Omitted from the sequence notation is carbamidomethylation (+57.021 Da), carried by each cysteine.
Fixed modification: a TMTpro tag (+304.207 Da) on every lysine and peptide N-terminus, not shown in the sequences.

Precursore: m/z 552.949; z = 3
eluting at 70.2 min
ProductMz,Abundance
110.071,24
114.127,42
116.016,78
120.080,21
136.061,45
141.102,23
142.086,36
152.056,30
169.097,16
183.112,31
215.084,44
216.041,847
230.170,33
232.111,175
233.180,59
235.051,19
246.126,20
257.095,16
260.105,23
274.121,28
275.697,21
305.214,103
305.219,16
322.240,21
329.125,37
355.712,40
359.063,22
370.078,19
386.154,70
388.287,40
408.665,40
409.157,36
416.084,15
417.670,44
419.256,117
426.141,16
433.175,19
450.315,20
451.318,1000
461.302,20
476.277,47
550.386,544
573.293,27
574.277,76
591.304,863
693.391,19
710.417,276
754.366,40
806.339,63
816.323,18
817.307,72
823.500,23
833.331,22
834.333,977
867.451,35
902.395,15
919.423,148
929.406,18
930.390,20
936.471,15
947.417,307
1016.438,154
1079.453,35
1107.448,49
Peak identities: 451.318 is y1 +K, 550.386 is y2 +V, 275.697 is y2^2, 710.417 is y3 +C, 355.712 is y3^2, 823.500 is y4 +L, 419.256 is b1 +N, 476.277 is b2 +G, 591.304 is b3 +D, 834.333 is b4 +Y(+79.97), 947.417 is b5 +L, 1107.448 is b6 +C, 693.391 is y3-17, 573.293 is b3-18, 574.277 is b3-17, 816.323 is b4-18, 817.307 is b4-17, 929.406 is b5-18, 930.390 is b5-17, 806.339 is a4, 919.423 is a5, 1079.453 is a6, 232.111 is internal-CV-28, 246.126 is internal-LC-28, 260.105 is internal-CV, 274.121 is internal-LC, 359.063 is internal-DY(+79.97), 416.084 is internal-GDY(+79.97), 216.041 is imm Y(ph), 305.214 is intact tag
Interpretation: NGDY(+79.97)LCVK
P(correct): 0.99
Chemical formula: C57[13C]14H116N13[15N]4O23PS | Bond coverage: 7 of 7 | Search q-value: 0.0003 | From protein: Eukaryotic translation initiation factor 3 subunit B (EIF3B, P55884) | Position in protein: 522-529 | Taxon: Homo sapiens | Precursor neutral mass: 1655.825 Da

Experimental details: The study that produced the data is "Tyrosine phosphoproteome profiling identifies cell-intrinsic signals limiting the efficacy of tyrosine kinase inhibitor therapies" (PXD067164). Species: Homo sapiens. Tyrosine phosphoproteome profiling of tyrosine kinase-driven non-small cell lung cancer cell lines that are tolerant or sensitive to genotype-matched kinase inhibitors (MET, ALK, EGFR), comparing basal and inhibitor-treated phosphotyrosine signaling. Each run is one TMTpro multiplex combining several cell lines and treatment conditions for one driver kinase. The sample: material: cultured cancer cells; medium: RPMI-1640 with 10% FBS; extract: phosphotyrosine peptide immunoprecipitation then Fe-NTA enrichment. Digestion: trypsin. The instrument was Orbitrap Exploris 480, and the fragmentation method was HCD.